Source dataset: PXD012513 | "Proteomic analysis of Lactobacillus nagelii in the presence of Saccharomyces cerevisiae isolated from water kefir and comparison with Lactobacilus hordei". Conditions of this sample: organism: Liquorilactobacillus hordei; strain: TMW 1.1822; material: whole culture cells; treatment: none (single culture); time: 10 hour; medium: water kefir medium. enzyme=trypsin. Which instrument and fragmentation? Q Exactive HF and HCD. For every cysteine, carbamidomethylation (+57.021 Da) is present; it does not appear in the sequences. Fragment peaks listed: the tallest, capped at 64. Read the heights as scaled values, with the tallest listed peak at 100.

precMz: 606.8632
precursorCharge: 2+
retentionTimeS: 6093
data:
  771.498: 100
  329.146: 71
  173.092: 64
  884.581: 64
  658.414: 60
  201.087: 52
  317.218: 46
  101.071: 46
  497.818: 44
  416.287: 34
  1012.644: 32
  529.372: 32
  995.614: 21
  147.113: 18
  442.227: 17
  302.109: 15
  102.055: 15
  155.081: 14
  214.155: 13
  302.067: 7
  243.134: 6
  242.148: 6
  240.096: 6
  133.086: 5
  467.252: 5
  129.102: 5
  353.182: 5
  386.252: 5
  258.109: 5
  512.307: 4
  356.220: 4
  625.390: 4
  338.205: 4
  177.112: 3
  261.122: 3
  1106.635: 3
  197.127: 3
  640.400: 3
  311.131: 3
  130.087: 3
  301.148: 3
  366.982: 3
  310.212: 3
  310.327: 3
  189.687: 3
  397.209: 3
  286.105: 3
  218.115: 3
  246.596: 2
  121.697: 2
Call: AEQLLEIVGLK [firm]
Chemical formula: C55H97N13O17; Calculated mass: 1211.7125 Da; Precursor mass error: -0.6 ppm; Explained intensity: 89%; Backbone bonds with an ion: 8 of 10; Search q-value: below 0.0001; Protein: Glutamine ABC transporter ATP-binding protein (glnQ, A0A3S6QZ38); Location: 117-127; Organism: Liquorilactobacillus nagelii; Precursor neutral mass: 1211.712 Da; Order not fixed by the main ion series: A1-E2, G9-L10
Interpreted peaks: 101.071 -> immonium Q, 102.055 -> immonium E, 129.102 -> y1-H2O+, 130.087 -> y1-NH3+, 147.113 -> y1+, 173.092 -> a2+, 201.087 -> b2+, 214.155 -> internal QL-CO, 240.096 -> internal EQ-H2O, 242.148 -> internal QL, 243.134 -> internal LE, 258.109 -> internal EQ, 301.148 -> a3+, 311.131 -> b3-H2O+, 317.218 -> y3+, 329.146 -> b3+, 338.205 -> internal LLE-H2O, 356.220 -> internal LLE, 386.252 -> y7++, 416.287 -> y4+, 442.227 -> b4+, 497.818 -> y9-H2O++, 529.372 -> y5+, 640.400 -> y6-H2O+, 658.414 -> y6+, 771.498 -> y7+, 884.581 -> y8+, 995.614 -> y9-NH3+, 1012.644 -> y9+